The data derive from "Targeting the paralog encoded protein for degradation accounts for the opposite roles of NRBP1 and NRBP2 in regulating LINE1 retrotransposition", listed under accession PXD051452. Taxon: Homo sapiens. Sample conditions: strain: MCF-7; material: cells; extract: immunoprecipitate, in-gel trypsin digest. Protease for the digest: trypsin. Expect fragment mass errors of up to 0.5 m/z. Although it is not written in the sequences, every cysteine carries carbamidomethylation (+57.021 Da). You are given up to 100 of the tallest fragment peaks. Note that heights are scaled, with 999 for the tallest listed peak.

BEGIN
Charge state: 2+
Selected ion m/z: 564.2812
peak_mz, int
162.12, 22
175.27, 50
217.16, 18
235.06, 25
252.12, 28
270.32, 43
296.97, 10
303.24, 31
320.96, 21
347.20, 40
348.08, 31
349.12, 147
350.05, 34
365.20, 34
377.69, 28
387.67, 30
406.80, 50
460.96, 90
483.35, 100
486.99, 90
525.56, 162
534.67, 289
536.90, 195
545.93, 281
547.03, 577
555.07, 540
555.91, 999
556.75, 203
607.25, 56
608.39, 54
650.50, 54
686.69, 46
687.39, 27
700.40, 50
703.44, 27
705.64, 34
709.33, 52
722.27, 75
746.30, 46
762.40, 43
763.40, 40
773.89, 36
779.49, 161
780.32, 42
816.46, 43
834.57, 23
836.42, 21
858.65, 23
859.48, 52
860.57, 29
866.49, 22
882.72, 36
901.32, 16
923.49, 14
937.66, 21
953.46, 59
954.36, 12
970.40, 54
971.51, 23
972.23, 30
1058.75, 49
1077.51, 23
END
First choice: NHLREESSR
Match confidence: confident, 99%
Mass error: -0.1 ppm
Share of listed intensity explained: 26%
Bonds covered: 7 of 8
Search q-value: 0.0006
Protein match: Zinc finger CCCH domain-containing protein 13 (ZC3H13, Q5T200)
Taxon: Homo sapiens
Measured neutral mass: 1126.548 Da
Stretches of unproven order: N1-H2
Explained peaks:
mz,ion
175.27,y1+
235.06,b2-NH3+
252.12,b2+
347.20,b3-H2O+
349.12,y3+
350.05,y3+ 13C
365.20,b3+
555.07,parent-H2O++
607.25,y5+
650.50,b5+
762.40,b6-NH3+
779.49,b6+
780.32,b6+ 13C
858.65,y7-H2O+
859.48,y7-NH3+
860.57,y7-NH3+ 13C
866.49,b7+
953.46,b8+
954.36,b8+ 13C